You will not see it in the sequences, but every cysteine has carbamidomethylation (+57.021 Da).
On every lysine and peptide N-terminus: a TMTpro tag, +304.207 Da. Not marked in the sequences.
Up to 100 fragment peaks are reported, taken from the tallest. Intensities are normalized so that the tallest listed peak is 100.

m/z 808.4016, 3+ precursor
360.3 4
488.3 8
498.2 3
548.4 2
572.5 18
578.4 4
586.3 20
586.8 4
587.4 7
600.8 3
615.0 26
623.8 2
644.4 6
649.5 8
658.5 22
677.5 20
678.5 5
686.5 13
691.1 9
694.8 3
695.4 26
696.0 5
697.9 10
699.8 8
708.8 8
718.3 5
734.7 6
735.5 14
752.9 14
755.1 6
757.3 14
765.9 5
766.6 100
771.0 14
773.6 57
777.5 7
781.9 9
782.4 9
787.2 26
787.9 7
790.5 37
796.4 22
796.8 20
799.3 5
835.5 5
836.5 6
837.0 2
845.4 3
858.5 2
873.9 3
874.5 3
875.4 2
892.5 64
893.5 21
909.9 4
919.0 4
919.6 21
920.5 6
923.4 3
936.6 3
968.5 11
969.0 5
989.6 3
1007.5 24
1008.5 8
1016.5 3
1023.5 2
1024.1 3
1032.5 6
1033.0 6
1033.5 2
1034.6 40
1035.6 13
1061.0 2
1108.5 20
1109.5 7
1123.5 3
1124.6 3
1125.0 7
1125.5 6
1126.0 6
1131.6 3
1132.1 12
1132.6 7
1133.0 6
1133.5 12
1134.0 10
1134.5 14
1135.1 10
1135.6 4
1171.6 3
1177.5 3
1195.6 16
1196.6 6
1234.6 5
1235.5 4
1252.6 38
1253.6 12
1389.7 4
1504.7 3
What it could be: {"SWVIEDHGSTN(+0.98)GTFVQGQR": "98%"}
Modifications: deamidation on N11; Molecular formula: C99[13C]7H160N28[15N]2O35; Intensity explained: 60%; Bond coverage: 16 of 18
Fragment annotation: y3 +GQR 360.3 | y4 +Q 488.3 | y7 +TFV 835.5 | y8 +G 892.5 | y9 +N(+0.98) 1007.5 | y10 +T 1108.5 | y11 +S 1195.6 | y12 +G 1252.6 | y13 +H 1389.7 | y13²⁺ 695.4 | y14 +D 1504.7 | y14²⁺ 752.9 | y16²⁺ +IE 873.9 | y17²⁺ +V 923.4 | b2 +SW 578.4 | b3 +V 677.5 | b4 +I 790.5 | b5 +E 919.6 | b6 +D 1034.6 | b7 +H 1171.6 | b7²⁺ 586.3 | b8²⁺ +G 615.0 | b9²⁺ +S 658.5 | b11²⁺ +TN(+0.98) 766.6 | b13²⁺ +GT 845.4 | b14²⁺ +F 919.0 | b15²⁺ +V 968.5 | b16²⁺ +Q 1032.5 | b18²⁺ +GQ 1125.0 | y11-H2O 1177.5 | y12-H2O 1234.6 | y13-H2O²⁺ 686.5 | b10-H2O²⁺ 699.8 | b11-H2O²⁺ 757.3 | b3 13C 678.5 | y8 13C 893.5 | b5 13C 920.5 | y9 13C 1008.5 | b6 13C 1035.6 | y10 13C 1109.5 | y11 13C 1196.6 | y12-H2O 13C 1235.5 | y12 13C 1253.6

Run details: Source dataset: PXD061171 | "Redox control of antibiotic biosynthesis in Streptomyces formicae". Organism(s): Streptomyces formicae. The sample: material: whole-cell biomass; medium: SFM agar; time: 5 days growth. The proteins were cleaved with trypsin. The mass spectrometer used was Orbitrap Eclipse, with CID as the fragmentation method. Fragment m/z values are accurate only to about 0.5.